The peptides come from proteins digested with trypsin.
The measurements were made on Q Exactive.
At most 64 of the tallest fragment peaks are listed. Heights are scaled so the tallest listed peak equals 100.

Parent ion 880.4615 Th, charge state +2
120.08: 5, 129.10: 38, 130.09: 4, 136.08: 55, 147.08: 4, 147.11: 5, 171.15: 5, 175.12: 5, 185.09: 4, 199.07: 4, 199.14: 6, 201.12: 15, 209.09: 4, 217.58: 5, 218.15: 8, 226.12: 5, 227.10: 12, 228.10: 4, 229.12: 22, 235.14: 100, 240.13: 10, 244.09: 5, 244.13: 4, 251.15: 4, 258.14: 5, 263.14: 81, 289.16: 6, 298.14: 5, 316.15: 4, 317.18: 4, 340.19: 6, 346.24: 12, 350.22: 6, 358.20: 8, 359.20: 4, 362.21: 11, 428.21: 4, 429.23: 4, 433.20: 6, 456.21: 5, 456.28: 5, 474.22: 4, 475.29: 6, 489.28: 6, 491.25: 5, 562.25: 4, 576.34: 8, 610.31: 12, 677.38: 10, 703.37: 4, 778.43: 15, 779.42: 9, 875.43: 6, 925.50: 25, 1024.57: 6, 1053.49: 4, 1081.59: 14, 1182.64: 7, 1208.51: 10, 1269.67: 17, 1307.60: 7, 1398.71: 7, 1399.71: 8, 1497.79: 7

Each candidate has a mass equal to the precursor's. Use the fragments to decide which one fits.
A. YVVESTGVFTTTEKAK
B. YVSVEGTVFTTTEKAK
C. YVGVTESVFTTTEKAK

Choose A, YVVESTGVFTTTEKAK.

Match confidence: 0.99
Peak assignments:
a2: 235.14
b2: 263.14
Imm-Y: 136.08
y1-H2O: 129.10
y8: 925.50
int VE: 229.12
y12: 1269.67
y7: 778.43
y2-NH3: 201.12
y10: 1081.59
y3: 346.24
b3: 362.21
y6: 677.38
int EK-H2O: 240.13
y5: 576.34
y2: 218.15
y13 13C: 1399.71
y13: 1398.71
y11: 1182.64
y14: 1497.79
int VV: 199.14
y9: 1024.57
y4: 475.29
int EK: 258.14
b4: 491.25
int VES-H2O: 298.14
Imm-F: 120.08
int VV-CO: 171.15
y1: 147.11
int VES: 316.15
int TEK: 359.20
y1-NH3: 130.09